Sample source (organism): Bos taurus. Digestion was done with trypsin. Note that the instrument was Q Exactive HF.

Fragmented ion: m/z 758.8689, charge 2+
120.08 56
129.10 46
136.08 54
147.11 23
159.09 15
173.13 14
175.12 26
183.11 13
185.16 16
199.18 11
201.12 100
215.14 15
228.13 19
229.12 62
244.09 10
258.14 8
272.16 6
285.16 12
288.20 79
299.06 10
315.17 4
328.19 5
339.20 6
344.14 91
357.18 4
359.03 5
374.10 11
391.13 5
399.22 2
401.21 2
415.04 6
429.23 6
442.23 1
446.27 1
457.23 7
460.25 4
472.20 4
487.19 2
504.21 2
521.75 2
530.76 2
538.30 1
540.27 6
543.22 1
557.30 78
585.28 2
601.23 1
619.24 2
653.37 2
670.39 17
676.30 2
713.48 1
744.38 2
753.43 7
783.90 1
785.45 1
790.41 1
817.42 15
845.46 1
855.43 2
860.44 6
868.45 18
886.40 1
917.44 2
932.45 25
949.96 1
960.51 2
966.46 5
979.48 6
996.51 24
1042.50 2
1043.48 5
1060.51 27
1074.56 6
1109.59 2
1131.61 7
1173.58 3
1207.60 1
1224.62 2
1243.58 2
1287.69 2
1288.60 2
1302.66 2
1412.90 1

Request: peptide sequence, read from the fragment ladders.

With a charge of 2+, the precursor at m/z 758.8689 amounts to 1515.723 Da as a neutral molecule.

y series read C-terminus first; origin at water plus a proton (19.018):
y1 175.12: +156.10 = R
y2 288.20: +113.08 = L/I
y4 460.25: +172.05 = a gap consistent with D + G
y5 557.30: +97.05 = P
y6 670.39: +113.09 = L/I
y7 817.42: +147.03 = M(+15.99)
y8 932.45: +115.03 = D
y9 1060.51: +128.06 = Q
y10 1173.58: +113.07 = L/I
From the end of the y ladder to the whole peptide (MH+): 343.15 = unidentified residues

b ions, from the N-terminus, starting at a proton (1.007):
b2 229.12: +228.11 = a gap consistent with D + L/I, or E + V, or M + P
b3 344.14: +115.02 = D
b4 457.23: +113.09 = L/I
b5 585.28: +128.05 = Q

From these steps alone: {228.11}DLQDM[Oxidation]LP{172.05}LR. Any L could be I.

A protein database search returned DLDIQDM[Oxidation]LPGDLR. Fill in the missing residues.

DL accounts for the 228.11 gap (calc. 228.111).
GD accounts for the 172.05 gap (calc. 172.048).
Its calculated mass is 1515.724 Da, and the precursor gives 1515.723.

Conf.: 99%
Labelled peaks:
* 175.12 = y1
* 201.12 = a2
* 229.12 = b2
* 244.09 = internal-QD
* 288.20 = y2
* 344.14 = b3
* 357.18 = internal-DIQ
* 391.13 = internal-QDM[Oxidation]
* 429.23 = a4
* 457.23 = b4
* 460.25 = y4
* 472.20 = internal-DIQD
* 504.21 = internal-IQDM[Oxidation]
* 521.75 = y9-18^2
* 530.76 = y9^2
* 540.27 = y5-17
* 557.30 = y5
* 585.28 = b5
* 653.37 = y6-17
* 670.39 = y6
* 753.43 = y7-64
* 817.42 = y7
* 868.45 = y8-64
* 932.45 = y8
* 996.51 = y9-64
* 1042.50 = y9-18
* 1043.48 = y9-17
* 1060.51 = y9
* 1109.59 = y10-64
* 1173.58 = y10
* 1224.62 = y11-64